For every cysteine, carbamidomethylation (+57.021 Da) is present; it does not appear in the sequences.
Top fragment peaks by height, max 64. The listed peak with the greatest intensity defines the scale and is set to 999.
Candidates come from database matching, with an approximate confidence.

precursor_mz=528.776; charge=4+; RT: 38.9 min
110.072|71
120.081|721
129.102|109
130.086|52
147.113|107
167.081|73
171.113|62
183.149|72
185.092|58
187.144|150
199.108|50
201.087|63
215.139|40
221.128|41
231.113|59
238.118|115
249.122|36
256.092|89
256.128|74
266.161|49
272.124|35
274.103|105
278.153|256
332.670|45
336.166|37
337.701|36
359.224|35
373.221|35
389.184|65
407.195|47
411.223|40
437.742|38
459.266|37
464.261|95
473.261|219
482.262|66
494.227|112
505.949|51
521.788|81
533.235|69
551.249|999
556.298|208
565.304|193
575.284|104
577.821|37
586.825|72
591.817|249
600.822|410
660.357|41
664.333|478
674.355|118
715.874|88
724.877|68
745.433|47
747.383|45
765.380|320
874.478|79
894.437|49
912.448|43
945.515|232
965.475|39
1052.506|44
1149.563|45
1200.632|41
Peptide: PTHKPIAEAPSAFTLGSEMK
P(correct): 0.99
Mods: none | Calculated mass: 2111.0721 Da | Bond coverage: 17 of 19 | Protein match: E3 SUMO-protein ligase RanBP2 (RANBP2, P49792) | Protein positions: 1809-1828 | Organism: Homo sapiens | Neutral mass: 2111.075 Da
Identified fragments: imm H = 110.072 | imm F = 120.081 | y1-H2O = 129.102 | y1-NH3 = 130.086 | y1 = 147.113 | internal PS-H2O = 167.081 | a2 = 171.113 | internal PS = 185.092 | internal TL-CO = 187.144 | b2 = 199.108 | internal AE = 201.087 | internal TL = 215.139 | internal FT-CO = 221.128 | internal FT-H2O = 231.113 | internal APS-H2O = 238.118 | internal FT = 249.122 | internal GSE-H2O = 256.092 | internal APS = 256.128 | internal HK = 266.161 | internal AEA = 272.124 | internal GSE = 274.103 | y2 = 278.153 | y6^2+ = 332.670 | b3 = 336.166 | b6^2+ = 337.701 | b7^2+ = 373.221 | y3-H2O = 389.184 | y3 = 407.195 | internal PIAE = 411.223 | b8^2+ = 437.742 | b4 = 464.261 | b9^2+ = 473.261 | internal PIAEA = 482.262 | y4 = 494.227 | b10^2+ = 521.788 | y5-H2O = 533.235 | y5 = 551.249 | b11-H2O^2+ = 556.298 | b11^2+ = 565.304 | y11-H2O^2+ = 575.284 | b12-H2O^2+ = 591.817 | b12^2+ = 600.822 | y6 = 664.333 | b13^2+ = 674.355 | b14-H2O^2+ = 715.874 | b14^2+ = 724.877 | b7 = 745.433 | y7 = 765.380 | b8 = 874.478 | y8-H2O = 894.437 | y8 = 912.448 | b9 = 945.515 | y9-H2O = 965.475 | y10-H2O = 1052.506 | y11-H2O = 1149.563 | b12 = 1200.632

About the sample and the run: Origin (species): Homo sapiens. Protease: trypsin. Fragmentation type: HCD.